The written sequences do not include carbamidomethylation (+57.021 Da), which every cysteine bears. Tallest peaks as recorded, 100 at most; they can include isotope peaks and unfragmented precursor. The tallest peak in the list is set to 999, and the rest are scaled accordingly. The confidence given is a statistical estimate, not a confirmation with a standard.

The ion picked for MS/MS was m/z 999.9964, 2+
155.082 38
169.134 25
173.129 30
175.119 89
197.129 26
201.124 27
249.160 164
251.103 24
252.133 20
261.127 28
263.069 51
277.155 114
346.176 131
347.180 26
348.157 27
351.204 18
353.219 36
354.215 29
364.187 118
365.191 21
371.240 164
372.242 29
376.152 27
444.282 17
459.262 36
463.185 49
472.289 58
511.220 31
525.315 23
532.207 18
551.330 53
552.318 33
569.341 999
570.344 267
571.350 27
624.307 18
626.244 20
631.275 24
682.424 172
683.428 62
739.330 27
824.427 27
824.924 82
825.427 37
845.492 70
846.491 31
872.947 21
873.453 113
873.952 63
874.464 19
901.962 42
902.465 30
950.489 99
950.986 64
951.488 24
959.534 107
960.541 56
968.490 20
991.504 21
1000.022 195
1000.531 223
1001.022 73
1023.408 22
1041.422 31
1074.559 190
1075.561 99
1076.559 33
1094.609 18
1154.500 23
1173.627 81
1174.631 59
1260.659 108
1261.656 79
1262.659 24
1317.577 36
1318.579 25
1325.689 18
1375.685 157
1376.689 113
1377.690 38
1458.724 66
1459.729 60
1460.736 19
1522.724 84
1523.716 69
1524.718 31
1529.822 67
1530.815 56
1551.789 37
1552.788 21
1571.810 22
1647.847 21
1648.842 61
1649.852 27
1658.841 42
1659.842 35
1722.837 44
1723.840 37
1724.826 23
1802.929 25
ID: IYSLM(+15.99)DSVDNYIPTPVR [99%]
Elemental formula: C89H139N21O29S
Monoisotopic mass: 1997.9768 Da
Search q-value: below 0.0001
From protein: Elongation factor Tu, chloroplastic (tufA, D1J725)
Location: 199-215
Order not shown by the fragments: I1-Y2, P15-V16
Fragment matches: y1+ at 175.119, y3+ at 371.240, y4+ at 472.289, y5+ at 569.341, y6+ at 682.424, y7+ at 845.492, y8+ at 959.534, y9+ at 1074.559, y10+ at 1173.627, y11+ at 1260.659, y12+ at 1375.685, y13+ at 1522.724, y15+ at 1722.837, b2+ at 277.155, b3+ at 364.187, b5+ at 624.307, b6+ at 739.330, b10+ at 1154.500, b11+ at 1317.577, y3-NH3+ at 354.215, y5-H2O+ at 551.330, y5-NH3+ at 552.318, y13-CH4SO+ at 1458.724, y14-CH4SO+ at 1571.810, y15-CH4SO+ at 1658.841, b3-H2O+ at 346.176, b4-H2O+ at 459.262, a2+ at 249.160, internal-PV-CO at 169.134, internal-SL-CO at 173.129, internal-PV at 197.129, internal-SL at 201.124, internal-YS at 251.103, internal-LM(+15.99) at 261.127, internal-M(+15.99)D at 263.069, internal-SLM(+15.99) at 348.157, internal-LM(+15.99)D at 376.152, internal-SLM(+15.99)D at 463.185, internal-YSLM(+15.99) at 511.220, b3-H2O+ iso1 at 347.180, b3+ iso1 at 365.191, y3+ iso1 at 372.242, y5+ iso1 at 570.344, y5+ iso2 at 571.350, y6+ iso1 at 683.428, y7+ iso1 at 846.491, y8+ iso1 at 960.541, y9+ iso1 at 1075.561, y9+ iso2 at 1076.559, y10+ iso1 at 1174.631, y11+ iso1 at 1261.656, y11+ iso2 at 1262.659, b11+ iso1 at 1318.579, y12+ iso1 at 1376.689, y12+ iso2 at 1377.690, y13-CH4SO+ iso1 at 1459.729, y13-CH4SO+ iso2 at 1460.736, y13+ iso1 at 1523.716, y13+ iso2 at 1524.718, y15-CH4SO+ iso1 at 1659.842, y15+ iso1 at 1723.840

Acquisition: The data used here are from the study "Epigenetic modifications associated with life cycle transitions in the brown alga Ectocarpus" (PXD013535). Taxonomy: Ectocarpus siliculosus. Conditions of this sample: strain: Ec32; material: histones from isolated nuclei; extract: acid-extracted histones, SDS-PAGE gel band, protease digest. Proteolysis was carried out with trypsin. How were the spectra acquired? On Q Exactive HF-X, using HCD.